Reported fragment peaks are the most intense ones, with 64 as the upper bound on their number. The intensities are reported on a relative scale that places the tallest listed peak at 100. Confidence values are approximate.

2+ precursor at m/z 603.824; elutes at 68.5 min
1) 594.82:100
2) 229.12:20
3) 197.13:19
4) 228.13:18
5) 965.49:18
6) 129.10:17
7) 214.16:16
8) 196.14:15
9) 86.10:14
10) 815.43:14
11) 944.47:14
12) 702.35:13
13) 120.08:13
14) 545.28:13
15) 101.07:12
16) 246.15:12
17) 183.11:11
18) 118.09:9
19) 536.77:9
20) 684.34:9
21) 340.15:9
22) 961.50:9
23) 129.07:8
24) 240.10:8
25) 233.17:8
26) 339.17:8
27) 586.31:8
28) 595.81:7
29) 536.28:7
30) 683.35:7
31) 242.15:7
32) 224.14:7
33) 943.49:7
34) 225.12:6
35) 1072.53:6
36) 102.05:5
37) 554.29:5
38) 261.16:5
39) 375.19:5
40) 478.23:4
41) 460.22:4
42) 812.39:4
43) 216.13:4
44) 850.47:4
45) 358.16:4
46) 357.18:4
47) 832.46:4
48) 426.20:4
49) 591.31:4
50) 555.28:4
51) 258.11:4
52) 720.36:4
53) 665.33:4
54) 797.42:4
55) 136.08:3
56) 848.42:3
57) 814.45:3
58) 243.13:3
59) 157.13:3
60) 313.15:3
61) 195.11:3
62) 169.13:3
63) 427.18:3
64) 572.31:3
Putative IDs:
1. QLDSKFLEQV, very strong, 99%
Monoisotopic mass: 1205.6292 Da
Intensity explained: 76%
Bonds covered: 6 of 9
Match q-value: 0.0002
Protein match: Signal transducer and activator of transcription 1-alpha/beta (STAT1, P42224)
Position in protein: 9-18
Organism: Homo sapiens
Precursor neutral mass: 1205.633 Da
Residues whose order the peaks leave open: Q1-L2, S4-K5, F6-L7
Fragment matches:
1) 594.82:100 p-H2O²⁺
2) 229.12:20 y2-NH3
3) 197.13:19 ?
4) 228.13:18 y2-H2O
5) 965.49:18 y8
6) 129.10:17 ?
7) 214.16:16 a2
8) 196.14:15 ?
9) 86.10:14 immonium L/I
10) 815.43:14 b7-NH3
11) 944.47:14 b8-NH3
12) 702.35:13 b6-NH3
13) 120.08:13 immonium F
14) 545.28:13 b9²⁺
15) 101.07:12 a1
16) 246.15:12 y2
17) 183.11:11 ?
18) 118.09:9 y1
19) 536.77:9 b9-NH3²⁺
20) 684.34:9 ?
21) 340.15:9 b3-NH3
22) 961.50:9 b8
23) 129.07:8 ?
24) 240.10:8 internal EQ-H2O
25) 233.17:8 internal FL-CO
26) 339.17:8 b3-H2O
27) 586.31:8 ?
28) 595.81:7 ?
29) 536.28:7 b9-H2O²⁺
30) 683.35:7 ?
31) 242.15:7 b2
32) 224.14:7 b2-H2O
33) 943.49:7 b8-H2O
34) 225.12:6 b2-NH3
35) 1072.53:6 b9-NH3
36) 102.05:5 immonium E
37) 554.29:5 b5-H2O
38) 261.16:5 internal FL
39) 375.19:5 y3
40) 478.23:4 internal DSKF
41) 460.22:4 ?
42) 812.39:4 ?
43) 216.13:4 internal SK
44) 850.47:4 y7
45) 358.16:4 y3-NH3
46) 357.18:4 b3
47) 832.46:4 b7
48) 426.20:4 b4-H2O
49) 591.31:4 ?
50) 555.28:4 b5-NH3
51) 258.11:4 internal EQ
52) 720.36:4 ?
53) 665.33:4 ?
54) 797.42:4 ?
55) 136.08:3 ?
56) 848.42:3 ?
57) 814.45:3 b7-H2O
58) 243.13:3 internal LE
59) 157.13:3 ?
60) 313.15:3 ?
61) 195.11:3 ?
62) 169.13:3 ?
63) 427.18:3 b4-NH3
64) 572.31:3 b5

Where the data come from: Taxon: Homo sapiens. Recorded for this sample: run type: fraction series; strain: SK-N-MC expressing HLA-A*02:01; material: cells; health: Ewing sarcoma; treatment: interferon gamma; dose: 100 IU/mL; time: 24 h; extract: HLA class I peptides (bb7.2 immunoprecipitation); fraction: 3. The peptides were analyzed without enzymatic digestion. Run on Orbitrap Fusion, fragmented with HCD.